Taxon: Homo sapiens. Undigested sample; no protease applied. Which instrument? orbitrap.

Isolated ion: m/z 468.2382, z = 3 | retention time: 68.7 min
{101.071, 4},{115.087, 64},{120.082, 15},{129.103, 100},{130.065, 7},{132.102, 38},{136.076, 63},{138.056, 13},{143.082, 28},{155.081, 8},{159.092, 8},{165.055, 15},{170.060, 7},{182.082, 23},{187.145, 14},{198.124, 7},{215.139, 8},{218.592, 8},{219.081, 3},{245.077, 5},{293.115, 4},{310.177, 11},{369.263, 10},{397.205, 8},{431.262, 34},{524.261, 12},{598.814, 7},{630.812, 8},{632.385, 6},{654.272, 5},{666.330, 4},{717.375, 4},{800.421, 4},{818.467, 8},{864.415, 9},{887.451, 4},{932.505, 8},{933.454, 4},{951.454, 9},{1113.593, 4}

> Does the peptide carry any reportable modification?
Yes. To be listed: oxidation on M3.

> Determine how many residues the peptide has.
Length: 11 residues.

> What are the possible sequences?
AAM(ox)NWRLFSKY [very high, 99%]

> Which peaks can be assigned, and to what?
a2 (115.087); imm. F (120.082); imm. Y (136.076); b2 (143.082); imm. W (159.092); y1 (182.082); y2 (310.177); y3 (397.205); y9-CH4SO(2+) (598.814); y9(2+) (630.812); y10(2+) (666.330); y8 (1113.593)